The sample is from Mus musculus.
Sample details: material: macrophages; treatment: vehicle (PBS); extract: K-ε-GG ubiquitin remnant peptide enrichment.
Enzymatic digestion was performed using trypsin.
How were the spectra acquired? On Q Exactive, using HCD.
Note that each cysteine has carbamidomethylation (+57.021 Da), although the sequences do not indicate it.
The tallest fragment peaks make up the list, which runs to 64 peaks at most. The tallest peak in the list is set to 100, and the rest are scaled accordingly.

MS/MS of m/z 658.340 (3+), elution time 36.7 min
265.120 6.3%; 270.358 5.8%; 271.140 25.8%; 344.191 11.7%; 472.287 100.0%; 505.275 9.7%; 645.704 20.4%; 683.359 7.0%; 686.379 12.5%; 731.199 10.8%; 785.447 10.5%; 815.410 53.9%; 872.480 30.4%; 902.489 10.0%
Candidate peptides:
1. TK(+114.04)TYVQEHSVVDPVTR, probable
Modifications: a diglycine remnant of ubiquitin on K2 | Molecular formula: C85H137N25O29 | Matched intensity: 75% | Protein's organism: Mus musculus | Measured neutral mass: 1971.998 Da
Ions assigned:
b(2)+ 344.191
y(4)+ 472.287
y(9)++ 505.275
y(12)++ 683.359
y(6)+ 686.379
y(7)+ 785.447
y(14)++ 815.410
y(8)+ 872.480